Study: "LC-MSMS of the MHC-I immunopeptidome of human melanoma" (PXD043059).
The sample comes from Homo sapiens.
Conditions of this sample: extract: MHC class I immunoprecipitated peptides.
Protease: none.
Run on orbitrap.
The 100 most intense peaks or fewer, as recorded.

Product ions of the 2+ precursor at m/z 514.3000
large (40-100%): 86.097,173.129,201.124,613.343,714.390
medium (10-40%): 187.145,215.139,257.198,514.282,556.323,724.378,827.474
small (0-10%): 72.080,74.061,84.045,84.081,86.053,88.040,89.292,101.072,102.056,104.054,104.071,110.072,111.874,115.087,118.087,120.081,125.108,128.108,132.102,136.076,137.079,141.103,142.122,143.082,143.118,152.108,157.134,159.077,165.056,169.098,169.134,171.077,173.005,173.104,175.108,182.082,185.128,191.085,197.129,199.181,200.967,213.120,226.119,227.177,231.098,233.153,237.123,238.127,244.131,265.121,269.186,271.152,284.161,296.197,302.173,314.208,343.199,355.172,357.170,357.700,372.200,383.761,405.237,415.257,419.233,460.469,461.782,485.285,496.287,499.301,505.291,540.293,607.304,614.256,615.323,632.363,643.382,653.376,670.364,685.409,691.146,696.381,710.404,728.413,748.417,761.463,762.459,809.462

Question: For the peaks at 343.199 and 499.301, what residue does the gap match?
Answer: It works out to 156.102, which fits arginine (R) (residue mass 156.101).

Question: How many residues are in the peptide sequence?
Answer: Residues: 11.

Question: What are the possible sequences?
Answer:
- SLLTGGRPAGV | 99%

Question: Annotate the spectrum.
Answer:
173.129: a2
714.390: y8
613.343: y7
86.097: imm(L/I)
201.124: b2
827.474: y9
215.139: int(LT)
556.323: y6
187.145: int(LT-CO)
343.199: y4
405.237: y9-H2O++
314.208: b3
809.462: y9-H2O
372.200: int(TGGR)
72.080: imm(V)
271.152: int(GGR)
118.087: y1
169.098: int(PA)
415.257: b4
199.181: int(LL-CO)
696.381: y8-H2O
197.129: int(LT-H2O)
505.291: p-H2O++
74.061: imm(T)
357.700: y8++
461.782: y10-H2O++
499.301: y5
227.177: int(LL)
175.108: y2
296.197: b3-H2O
685.409: b7
226.119: int(PAG)
159.077: int(TG)
141.103: int(PA-CO)

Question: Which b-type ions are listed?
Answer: b2, b3, b4 and b7.

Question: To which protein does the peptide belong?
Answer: H2.0-like homeobox protein (HLX, Q14774), residues 201 to 211.

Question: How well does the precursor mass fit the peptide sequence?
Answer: Against the calculated m/z of 514.2984, the error is +3.2 ppm.